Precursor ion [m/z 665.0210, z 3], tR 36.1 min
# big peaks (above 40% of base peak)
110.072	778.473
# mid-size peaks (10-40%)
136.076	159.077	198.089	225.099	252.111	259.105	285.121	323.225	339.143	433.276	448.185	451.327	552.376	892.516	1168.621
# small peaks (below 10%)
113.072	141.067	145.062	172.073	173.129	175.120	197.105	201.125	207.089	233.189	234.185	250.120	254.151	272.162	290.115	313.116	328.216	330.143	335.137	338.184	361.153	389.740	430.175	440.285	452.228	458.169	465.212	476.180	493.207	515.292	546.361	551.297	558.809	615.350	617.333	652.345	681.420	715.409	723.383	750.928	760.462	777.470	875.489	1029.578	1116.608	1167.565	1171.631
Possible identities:
  ASGNYATVISHNPETK(tmtpro), probability 0.99
Mods: a TMTpro tag on K16 | Molecular formula: C80[13C]7H138N22[15N]2O29 | Theoretical neutral mass: 1992.0237 Da | Precursor mass error: +8.8 ppm | Matched intensity: 76% | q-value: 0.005 | Neutral mass: 1992.041 Da | Residues whose order the peaks leave open: A1-S2, G3-N4, T7-V8
Marked peaks:
778.47 y(4)
110.07 imm. H
136.08 imm. Y
552.38 y(2)
892.52 y(5)
451.33 y(1)
159.08 b(2)
225.10 internal SH
252.11 internal HN
339.14 internal SHN
259.11 internal SGN
198.09 b(3)-H2O
330.14 b(4)
681.42 y(3)
452.23 internal ISHN
172.07 internal GN
141.07 b(2)-H2O
254.15 internal ATV-H2O
515.29 y(6)²⁺
1116.61 y(7)
476.18 b(5)-NH3
715.41 y(10)²⁺
335.14 internal GNY
201.13 internal TV
493.21 b(5)
760.46 y(4)-H2O
338.18 internal ISH
750.93 y(11)²⁺
173.13 internal TV-CO
389.74 y(4)²⁺
1029.58 y(6)
145.06 internal SG
313.12 b(4)-NH3
207.09 internal SH-H2O
615.35 y(8)²⁺
197.11 internal SH-CO
558.81 y(7)²⁺
875.49 y(5)-NH3
465.21 a(5)
272.16 internal ATV

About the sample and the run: The sample under study is from Mus musculus. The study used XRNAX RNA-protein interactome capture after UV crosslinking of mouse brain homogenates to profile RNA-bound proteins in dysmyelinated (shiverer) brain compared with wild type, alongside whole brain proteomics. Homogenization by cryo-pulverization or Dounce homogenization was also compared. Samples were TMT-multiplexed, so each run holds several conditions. The sample: material: whole brain. Proteins were cut into peptides with trypsin. Instrument = Q Exactive HF-X; fragmentation = HCD.